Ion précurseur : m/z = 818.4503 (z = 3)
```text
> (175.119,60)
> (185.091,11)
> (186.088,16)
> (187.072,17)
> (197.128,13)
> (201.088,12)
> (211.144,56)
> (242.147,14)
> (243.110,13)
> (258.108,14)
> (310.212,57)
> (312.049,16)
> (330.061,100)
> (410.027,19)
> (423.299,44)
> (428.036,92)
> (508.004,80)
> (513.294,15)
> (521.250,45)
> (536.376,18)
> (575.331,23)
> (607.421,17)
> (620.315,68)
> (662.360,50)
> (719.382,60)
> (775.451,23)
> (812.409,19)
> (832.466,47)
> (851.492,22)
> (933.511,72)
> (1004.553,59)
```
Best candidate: PLVIIAEDVEGEALATLVVNTMR 99%
Mods: none | Formula: C108H185N27O35S | Intensity explained: 57% | Bond coverage: 13 of 22 | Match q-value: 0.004 | Observed mass: 2452.329 Da | Residues the ladder does not order: P1-L2, E7-D8, V9-L14, N20-M22
Ion assignments:
y1: 175.119
internal EG: 187.072
internal AE: 201.088
b2: 211.144
internal GEA: 258.108
b3: 310.212
b4: 423.299
y4: 521.250
b5: 536.376
b6: 607.421
y5: 620.315
y6: 719.382
y7: 832.466
b8: 851.492
y8: 933.511
y9: 1004.553

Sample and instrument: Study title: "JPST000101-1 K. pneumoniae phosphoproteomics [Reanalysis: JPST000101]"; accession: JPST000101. Biological source: Klebsiella pneumoniae. Recorded for this sample: extract: phosphopeptide enrichment. Peptides were produced with trypsin as the protease. Recorded on TripleTOF 5600.